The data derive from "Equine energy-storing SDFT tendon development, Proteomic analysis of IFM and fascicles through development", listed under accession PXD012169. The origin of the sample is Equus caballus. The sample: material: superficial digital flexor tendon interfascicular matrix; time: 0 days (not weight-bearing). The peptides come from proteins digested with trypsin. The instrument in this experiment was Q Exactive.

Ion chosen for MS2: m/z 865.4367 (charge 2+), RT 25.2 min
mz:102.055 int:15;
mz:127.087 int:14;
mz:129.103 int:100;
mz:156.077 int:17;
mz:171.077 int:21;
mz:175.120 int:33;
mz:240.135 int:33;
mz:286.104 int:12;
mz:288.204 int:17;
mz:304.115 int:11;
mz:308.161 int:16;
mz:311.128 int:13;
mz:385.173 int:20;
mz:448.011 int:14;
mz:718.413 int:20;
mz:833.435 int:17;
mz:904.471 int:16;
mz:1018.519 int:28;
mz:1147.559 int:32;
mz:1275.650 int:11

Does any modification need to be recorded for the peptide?
Yes, the peptide carries cyclisation to pyroglutamate on the N-terminus.

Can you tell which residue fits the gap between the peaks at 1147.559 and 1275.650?
The spacing of 128.091 matches lysine (K), whose residue mass is 128.095.

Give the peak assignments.
175.120: y_1
1147.559: y_10
1018.519: y_9
718.413: y_6
288.204: y_2
833.435: y_7
308.161: b_3-H2O
904.471: y_8
102.055: Imm-E
1275.650: y_11

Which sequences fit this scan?
[Gln->pyro-Glu]-QTLEKENADLTSELR
Match confidence: high

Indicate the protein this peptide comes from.
Myosin-11 (MYH11, A0A5F5PQB1), residues 1234 to 1248.

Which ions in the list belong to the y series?
y1, y2, y6, y7, y8, y9, y10 and y11.

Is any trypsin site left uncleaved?
Missed cleavages: 1; C-terminal to K5.

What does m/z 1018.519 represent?
You are looking at y_9 at m/z 1018.519, which corresponds to the last 9 residues (NADLTSELR), charge 1+.